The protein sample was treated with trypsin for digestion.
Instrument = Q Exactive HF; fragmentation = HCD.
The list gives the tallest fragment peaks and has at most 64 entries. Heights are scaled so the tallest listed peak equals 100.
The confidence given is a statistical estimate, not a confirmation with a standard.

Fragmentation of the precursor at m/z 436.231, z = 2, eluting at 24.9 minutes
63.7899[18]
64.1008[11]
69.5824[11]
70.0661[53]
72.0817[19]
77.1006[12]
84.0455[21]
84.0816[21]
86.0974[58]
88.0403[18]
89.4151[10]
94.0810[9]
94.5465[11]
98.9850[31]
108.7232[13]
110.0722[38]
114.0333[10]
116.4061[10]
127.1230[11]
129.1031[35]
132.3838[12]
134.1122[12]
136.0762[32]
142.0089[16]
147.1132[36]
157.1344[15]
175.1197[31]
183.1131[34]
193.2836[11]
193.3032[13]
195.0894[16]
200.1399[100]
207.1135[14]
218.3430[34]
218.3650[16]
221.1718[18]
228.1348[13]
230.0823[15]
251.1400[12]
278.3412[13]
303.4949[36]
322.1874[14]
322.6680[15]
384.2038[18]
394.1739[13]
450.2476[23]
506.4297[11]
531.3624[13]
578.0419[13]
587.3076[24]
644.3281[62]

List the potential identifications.
NLGHQFR
Reliability: firm

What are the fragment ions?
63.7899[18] unknown
64.1008[11] unknown
69.5824[11] unknown
70.0661[53] unknown
72.0817[19] unknown
77.1006[12] unknown
84.0455[21] Q-NH3 immonium
84.0816[21] unknown
86.0974[58] L/I immonium
88.0403[18] unknown
89.4151[10] unknown
94.0810[9] unknown
94.5465[11] unknown
98.9850[31] unknown
108.7232[13] unknown
110.0722[38] H immonium
114.0333[10] unknown
116.4061[10] unknown
127.1230[11] unknown
129.1031[35] unknown
132.3838[12] unknown
134.1122[12] unknown
136.0762[32] unknown
142.0089[16] unknown
147.1132[36] unknown
157.1344[15] unknown
175.1197[31] y1
183.1131[34] unknown
193.2836[11] unknown
193.3032[13] unknown
195.0894[16] unknown
200.1399[100] a2
207.1135[14] unknown
218.3430[34] unknown
218.3650[16] unknown
221.1718[18] unknown
228.1348[13] b2
230.0823[15] unknown
251.1400[12] unknown
278.3412[13] unknown
303.4949[36] unknown
322.1874[14] y2
322.6680[15] y5++
384.2038[18] unknown
394.1739[13] unknown
450.2476[23] y3
506.4297[11] unknown
531.3624[13] unknown
578.0419[13] unknown
587.3076[24] y4
644.3281[62] y5

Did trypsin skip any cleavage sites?
No missed cleavages.

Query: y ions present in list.
y1, y2, y3, y4 and y5.

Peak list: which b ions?
b2.

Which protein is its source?
Branched-chain-amino-acid aminotransferase (Bcat, Q9VYD5), residues 73 to 79.